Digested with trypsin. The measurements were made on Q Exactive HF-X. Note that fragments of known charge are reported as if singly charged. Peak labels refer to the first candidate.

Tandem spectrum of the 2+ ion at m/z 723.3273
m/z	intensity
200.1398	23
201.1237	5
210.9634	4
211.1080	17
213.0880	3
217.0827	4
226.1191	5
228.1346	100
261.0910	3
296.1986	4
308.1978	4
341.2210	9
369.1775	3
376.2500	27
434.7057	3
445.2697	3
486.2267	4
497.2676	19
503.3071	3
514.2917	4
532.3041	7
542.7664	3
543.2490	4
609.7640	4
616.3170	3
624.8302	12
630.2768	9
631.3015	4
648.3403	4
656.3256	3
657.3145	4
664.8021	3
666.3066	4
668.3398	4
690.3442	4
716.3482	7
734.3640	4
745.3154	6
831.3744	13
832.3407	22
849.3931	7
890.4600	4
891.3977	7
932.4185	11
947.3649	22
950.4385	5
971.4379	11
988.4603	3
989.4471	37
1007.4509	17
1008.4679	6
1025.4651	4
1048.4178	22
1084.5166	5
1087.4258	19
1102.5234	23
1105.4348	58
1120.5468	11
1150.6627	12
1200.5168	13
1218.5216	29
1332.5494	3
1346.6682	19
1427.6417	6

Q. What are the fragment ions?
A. b2 228.13, y10 1105.43, y11 1218.52, y3 376.25, a2 200.14, y9 1048.42, y8 947.36, y7 832.34, y10-H2O 1087.43, b2-NH3 211.11, y10-H3PO4 1007.45, y11-H2O 1200.52, y11-H3PO4 1120.55, y5 630.28, b3 341.22, y5-H3PO4 532.30, y8-H3PO4 849.39, y6 745.32, int PQ 226.12, y9-H3PO4 950.44, int TD 217.08, y4 543.25, y11++ 609.76, y7-H3PO4 734.36, y4-H3PO4 445.27, y12 1332.55

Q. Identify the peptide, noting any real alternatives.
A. LNLGTDSDSS[+79.9663]PQK[+4.0251]
Confidence in the match: 0.98

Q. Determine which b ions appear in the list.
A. b2 and b3.

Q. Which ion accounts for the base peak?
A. m/z: 228.1346 | Ion: b2 | Description: the first 2 residues (LN), charge 1+

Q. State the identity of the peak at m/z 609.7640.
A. For m/z 609.7640, the assignment is y11++: the last 11 residues (LGTDSDSSPQK), charge 2+.